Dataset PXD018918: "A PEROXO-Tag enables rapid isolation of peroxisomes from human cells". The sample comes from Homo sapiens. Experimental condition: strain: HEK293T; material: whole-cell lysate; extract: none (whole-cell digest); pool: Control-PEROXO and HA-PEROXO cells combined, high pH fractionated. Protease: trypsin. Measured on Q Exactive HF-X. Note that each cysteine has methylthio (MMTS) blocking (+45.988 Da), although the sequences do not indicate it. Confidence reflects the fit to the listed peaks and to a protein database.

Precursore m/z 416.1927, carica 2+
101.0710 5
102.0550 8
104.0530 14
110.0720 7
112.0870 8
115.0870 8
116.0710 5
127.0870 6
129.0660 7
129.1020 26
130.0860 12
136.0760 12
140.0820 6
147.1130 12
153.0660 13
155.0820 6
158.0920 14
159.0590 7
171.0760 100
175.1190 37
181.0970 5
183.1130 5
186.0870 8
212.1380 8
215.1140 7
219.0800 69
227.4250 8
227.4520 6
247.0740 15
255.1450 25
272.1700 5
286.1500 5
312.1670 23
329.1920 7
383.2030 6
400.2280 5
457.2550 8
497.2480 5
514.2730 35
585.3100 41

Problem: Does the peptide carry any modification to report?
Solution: Negative.

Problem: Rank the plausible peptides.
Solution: DMAGGAGPR, probability 99%

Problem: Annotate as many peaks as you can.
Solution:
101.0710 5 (internal AG-CO)
102.0550 8 (n/a)
104.0530 14 (imm(M))
110.0720 7 (n/a)
112.0870 8 (imm(R-NH3))
115.0870 8 (n/a)
116.0710 5 (n/a)
127.0870 6 (internal GP-CO)
129.0660 7 (internal AG)
129.1020 26 (n/a)
130.0860 12 (n/a)
136.0760 12 (n/a)
140.0820 6 (n/a)
147.1130 12 (n/a)
153.0660 13 (n/a)
155.0820 6 (internal GP)
158.0920 14 (y(1)-NH3)
159.0590 7 (n/a)
171.0760 100 (n/a)
175.1190 37 (y(1))
181.0970 5 (n/a)
183.1130 5 (n/a)
186.0870 8 (internal AGG)
212.1380 8 (n/a)
215.1140 7 (n/a)
219.0800 69 (a(2))
227.4250 8 (n/a)
227.4520 6 (n/a)
247.0740 15 (b(2))
255.1450 25 (y(2)-NH3)
272.1700 5 (y(2))
286.1500 5 (n/a)
312.1670 23 (y(3)-NH3)
329.1920 7 (y(3))
383.2030 6 (y(4)-NH3)
400.2280 5 (y(4))
457.2550 8 (y(5))
497.2480 5 (y(6)-NH3)
514.2730 35 (y(6))
585.3100 41 (y(7))

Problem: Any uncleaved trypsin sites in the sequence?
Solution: There are none.